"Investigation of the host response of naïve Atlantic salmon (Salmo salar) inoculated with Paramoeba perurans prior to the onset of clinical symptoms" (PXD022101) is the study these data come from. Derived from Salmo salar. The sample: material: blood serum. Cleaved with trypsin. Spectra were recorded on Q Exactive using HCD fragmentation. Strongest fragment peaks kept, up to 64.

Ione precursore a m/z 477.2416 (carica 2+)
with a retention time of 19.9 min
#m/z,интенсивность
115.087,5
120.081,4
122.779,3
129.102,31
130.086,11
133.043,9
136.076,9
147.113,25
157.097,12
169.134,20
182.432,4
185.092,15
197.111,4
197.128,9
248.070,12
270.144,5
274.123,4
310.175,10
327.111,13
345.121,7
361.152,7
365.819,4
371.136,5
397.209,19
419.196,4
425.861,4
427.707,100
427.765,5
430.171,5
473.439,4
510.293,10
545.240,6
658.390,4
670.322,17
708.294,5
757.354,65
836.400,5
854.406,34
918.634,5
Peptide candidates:
1) VPSC(+57.02)LSYK (0.99)
Modified residues: carbamidomethylation on C4
Theoretical neutral mass: 952.4688 Da
Error: -0.2 ppm
Backbone bonds with an ion: 7 of 7
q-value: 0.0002
Order taken from the database: none
Fragment matches: {"y1": 147.11, "y2": 310.18, "y3": 397.21, "y4": 510.29, "y5": 670.32, "y6": 757.35, "y7": 854.41, "y7^2": 427.71, "b2": 197.13, "y1-18": 129.10, "y1-17": 130.09, "y7-18": 836.40, "y7-17^2": 419.20, "a2": 169.13, "internal PS-28": 157.10, "internal PS": 185.09, "internal SC(+57.02)": 248.07, "internal C(+57.02)L": 274.12, "internal PSC(+57.02)-18": 327.11, "internal PSC(+57.02)": 345.12, "internal SC(+57.02)L": 361.15, "internal PSC(+57.02)LS": 545.24, "imm(C(cam))": 133.04, "imm(Y)": 136.08}